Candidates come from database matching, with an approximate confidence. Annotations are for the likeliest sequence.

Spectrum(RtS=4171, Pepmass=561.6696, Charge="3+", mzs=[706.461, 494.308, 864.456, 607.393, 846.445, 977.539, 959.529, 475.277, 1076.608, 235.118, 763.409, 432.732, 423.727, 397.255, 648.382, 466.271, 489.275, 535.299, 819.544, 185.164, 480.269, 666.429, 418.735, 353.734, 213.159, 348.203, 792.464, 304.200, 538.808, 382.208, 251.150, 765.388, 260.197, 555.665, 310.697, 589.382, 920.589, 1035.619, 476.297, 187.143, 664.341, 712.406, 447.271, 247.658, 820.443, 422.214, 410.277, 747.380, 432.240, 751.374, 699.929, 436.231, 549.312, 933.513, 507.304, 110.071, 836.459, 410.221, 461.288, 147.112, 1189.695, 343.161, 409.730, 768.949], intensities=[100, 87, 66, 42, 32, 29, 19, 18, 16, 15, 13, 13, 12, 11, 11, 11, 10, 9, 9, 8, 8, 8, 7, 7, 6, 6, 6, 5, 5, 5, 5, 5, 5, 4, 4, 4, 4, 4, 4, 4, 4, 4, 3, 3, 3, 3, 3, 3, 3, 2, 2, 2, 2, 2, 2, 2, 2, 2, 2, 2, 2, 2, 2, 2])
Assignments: 147.112: y1; 260.197: y2; 397.255: y3; 494.308: y4; 247.658: y4²⁺; 607.393: y5; 304.200: y5²⁺; 706.461: y6; 353.734: y6²⁺; 819.544: y7; 410.277: y7²⁺; 920.589: y8; 1035.619: y9; 699.929: y12²⁺; 792.464: y14²⁺; 422.214: b4; 535.299: b5; 648.382: b6; 763.409: b7; 382.208: b7²⁺; 864.456: b8; 432.732: b8²⁺; 977.539: b9; 489.275: b9²⁺; 1076.608: b10; 538.808: b10²⁺; 1189.695: b11; 712.406: b13²⁺; 768.949: b14²⁺; 476.297: y4-H2O; 846.445: b8-H2O; 423.727: b8-H2O²⁺; 959.529: b9-H2O; 480.269: b9-H2O²⁺; 507.304: a5; 836.459: a8; 555.665: p-H2O³⁺; 185.164: int(IV-CO); 213.159: int(IV); 235.118: int(PH); 251.150: int(HL); 348.203: int(LPH); 436.231: int(GQHL); 447.271: int(VLPH); 461.288: int(LPHL); 110.071: imm(H)
Putative peptide: VGQHLIDTIVLPHLK - almost certain, 99%
Theoretical neutral mass: 1681.9879 Da
Precursor error: -0.6 ppm
Intensity explained: 88%
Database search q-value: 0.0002
Neutral mass: 1681.987 Da
Stretches of unproven order: G2-Q3

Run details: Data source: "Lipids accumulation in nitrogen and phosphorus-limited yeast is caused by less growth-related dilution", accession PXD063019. The study covers Yarrowia lipolytica and Rhodotorula toruloides. Conditions of this sample: strain: IFO0880; material: cells; method: label-free data-dependent acquisition, Orbitrap Fusion Lumos. Enzyme used for proteolysis: trypsin. Ion dissociation was performed by HCD.